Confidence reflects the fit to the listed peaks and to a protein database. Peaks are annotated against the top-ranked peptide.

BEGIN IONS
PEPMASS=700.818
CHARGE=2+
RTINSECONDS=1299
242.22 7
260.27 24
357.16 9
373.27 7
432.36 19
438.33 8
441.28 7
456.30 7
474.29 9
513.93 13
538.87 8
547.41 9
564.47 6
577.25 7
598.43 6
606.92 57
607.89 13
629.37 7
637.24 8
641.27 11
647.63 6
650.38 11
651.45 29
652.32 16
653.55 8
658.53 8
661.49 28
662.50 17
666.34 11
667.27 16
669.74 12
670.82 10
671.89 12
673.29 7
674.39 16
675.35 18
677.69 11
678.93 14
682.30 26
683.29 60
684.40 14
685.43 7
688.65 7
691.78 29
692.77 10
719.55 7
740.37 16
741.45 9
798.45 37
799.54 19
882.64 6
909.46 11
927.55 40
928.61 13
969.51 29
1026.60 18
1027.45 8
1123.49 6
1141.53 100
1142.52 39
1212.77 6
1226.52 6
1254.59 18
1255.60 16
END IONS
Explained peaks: 432.36 y4 | 547.41 y5 | 661.49 y6 | 798.45 y7 | 927.55 y8 | 1026.60 y9 | 1212.77 y11 | 606.92 y11++ | 474.29 b5 | 740.37 b7 | 969.51 b9 | 1254.59 b12 | 242.22 b3-H2O | 357.16 b4-H2O | 456.30 b5-H2O | 1123.49 b11-H2O | 260.27 b3 or y2 | 513.93 y9++ or b10++ | 1141.53 y10 or b11 | 691.78 prec-H2O++ | 741.45 b7 iso1 | 799.54 y7 iso1 | 928.61 y8 iso1 | 1027.45 y9 iso1 | 1255.60 b12 iso1
ID: STADVEHNDGDIK, 99%
Theoretical neutral mass: 1399.6216 Da
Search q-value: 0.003
Measured neutral mass: 1399.621 Da
Residues the ladder does not order: S1-T2, A3-D4, G10-I12

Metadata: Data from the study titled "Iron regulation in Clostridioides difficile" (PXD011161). The sample material stems from Clostridioides difficile 050-P50-2011. Digest: trypsin. Fragmentation was carried out by CID, with LTQ Orbitrap Elite as the instrument. Fragment m/z values are accurate only to about 0.5.